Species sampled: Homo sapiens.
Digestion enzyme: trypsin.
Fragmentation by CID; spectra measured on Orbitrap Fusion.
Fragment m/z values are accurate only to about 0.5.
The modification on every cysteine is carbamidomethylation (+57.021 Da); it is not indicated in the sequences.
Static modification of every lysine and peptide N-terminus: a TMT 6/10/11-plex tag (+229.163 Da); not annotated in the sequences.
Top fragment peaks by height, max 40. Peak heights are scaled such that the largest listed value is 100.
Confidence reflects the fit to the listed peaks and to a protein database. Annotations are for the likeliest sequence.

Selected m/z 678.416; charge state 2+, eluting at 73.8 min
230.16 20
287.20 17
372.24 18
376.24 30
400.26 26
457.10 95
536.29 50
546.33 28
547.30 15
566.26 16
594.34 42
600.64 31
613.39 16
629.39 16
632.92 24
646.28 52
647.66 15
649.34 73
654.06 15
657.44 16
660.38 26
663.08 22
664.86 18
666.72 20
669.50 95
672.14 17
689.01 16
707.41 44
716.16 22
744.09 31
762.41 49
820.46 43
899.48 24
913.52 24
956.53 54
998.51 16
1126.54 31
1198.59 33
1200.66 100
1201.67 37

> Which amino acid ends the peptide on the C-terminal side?
K = lysine.

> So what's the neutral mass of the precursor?
Computed: 1354.817 Da. Method: (m/z − 1.00728) × 2.

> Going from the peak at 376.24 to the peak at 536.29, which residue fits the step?
The difference is 160.05, which corresponds to cysteine (C) with carbamidomethylation, residue mass 160.03.

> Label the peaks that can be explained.
y1 376.24
y2 536.29
y3 649.34
y4 762.41
y5 899.48
y6 956.53
b1 287.20
b2 400.26
b4 594.34
b5 707.41
b6 820.46
a2 372.24
parent-H2O^2 669.50

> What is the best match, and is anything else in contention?
- GIGHLLCK 0.99

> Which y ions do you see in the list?
y1, y2, y3, y4, y5 and y6.